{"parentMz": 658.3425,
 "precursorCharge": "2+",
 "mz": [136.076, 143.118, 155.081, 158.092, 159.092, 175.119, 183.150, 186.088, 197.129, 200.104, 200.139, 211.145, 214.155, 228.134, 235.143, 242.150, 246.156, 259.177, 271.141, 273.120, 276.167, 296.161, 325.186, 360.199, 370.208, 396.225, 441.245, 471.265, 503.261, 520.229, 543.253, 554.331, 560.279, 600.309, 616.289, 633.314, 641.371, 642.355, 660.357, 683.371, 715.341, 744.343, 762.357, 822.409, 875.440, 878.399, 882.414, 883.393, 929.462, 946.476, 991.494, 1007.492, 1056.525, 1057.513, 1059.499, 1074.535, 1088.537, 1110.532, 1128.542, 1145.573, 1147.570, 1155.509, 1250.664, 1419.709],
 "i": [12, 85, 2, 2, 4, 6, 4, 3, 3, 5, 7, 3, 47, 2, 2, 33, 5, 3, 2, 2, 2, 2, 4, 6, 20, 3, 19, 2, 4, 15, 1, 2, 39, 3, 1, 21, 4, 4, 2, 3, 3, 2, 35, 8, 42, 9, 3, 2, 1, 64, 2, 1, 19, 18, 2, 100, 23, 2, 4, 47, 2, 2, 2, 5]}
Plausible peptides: {"(cam)-IAQALELC(cam)GQR": "fair"}
Measured neutral mass: 1314.670 Da
Peak labels: 1074.535 y9; 143.118 a1; 946.476 y8; 1145.573 y10; 214.155 a2; 875.440 y7; 762.357 y6; 242.150 b2; 633.314 y5; 370.208 b3; 1056.525 y9-18; 441.245 b4; 1057.513 y9-17; 520.229 y4; 175.119 y1; 360.199 y3; 200.104 internal-AQ; 1128.542 y10-17; 683.371 b6; 186.088 internal-GQ; 744.343 y6-18; 554.331 b5; 158.092 y1-17; 271.141 internal-AQA; 616.289 y5-17

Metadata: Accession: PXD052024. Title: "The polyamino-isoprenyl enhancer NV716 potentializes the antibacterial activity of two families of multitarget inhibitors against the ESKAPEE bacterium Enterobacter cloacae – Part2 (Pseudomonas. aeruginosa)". The origin of the sample is Pseudomonas aeruginosa BWHPSA046. Sample details: strain: PAO1; material: total cell lysate; extract: streptavidin enrichment of desthiobiotin-clicked proteins. The protease here was trypsin. MS used: Q Exactive Plus. Fragments with a clear isotope pattern were recalculated as singly charged ions.